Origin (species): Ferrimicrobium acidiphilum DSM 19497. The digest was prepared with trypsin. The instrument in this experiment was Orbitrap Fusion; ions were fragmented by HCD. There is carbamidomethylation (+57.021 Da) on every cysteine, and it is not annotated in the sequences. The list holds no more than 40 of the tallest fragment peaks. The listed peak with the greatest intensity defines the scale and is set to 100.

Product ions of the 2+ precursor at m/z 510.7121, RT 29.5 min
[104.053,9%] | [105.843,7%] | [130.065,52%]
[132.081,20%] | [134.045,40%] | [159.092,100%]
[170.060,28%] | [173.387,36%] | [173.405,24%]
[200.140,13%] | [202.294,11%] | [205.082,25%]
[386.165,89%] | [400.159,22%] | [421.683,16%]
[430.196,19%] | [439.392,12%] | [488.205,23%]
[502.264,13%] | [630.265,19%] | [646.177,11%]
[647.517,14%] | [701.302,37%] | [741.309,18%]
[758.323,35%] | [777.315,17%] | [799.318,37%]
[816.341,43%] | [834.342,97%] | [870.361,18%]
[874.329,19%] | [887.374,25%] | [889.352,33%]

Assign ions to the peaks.
159.092	W immonium
834.342	y7+
816.341	b6+
134.045	y1+
799.318	b6-NH3+
887.374	b7+
205.082	y2+
400.159	b6-NH3++
630.265	b5+
777.315	y6+

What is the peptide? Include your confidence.
WGDRDWAD
Match confidence: secure

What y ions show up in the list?
y1, y2, y6 and y7.

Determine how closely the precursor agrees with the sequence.
Referenced to the computed m/z of 510.7121, the error is -0.1 ppm.

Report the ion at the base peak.
The signal at m/z 159.092 is annotated W immonium: the immonium ion of tryptophan.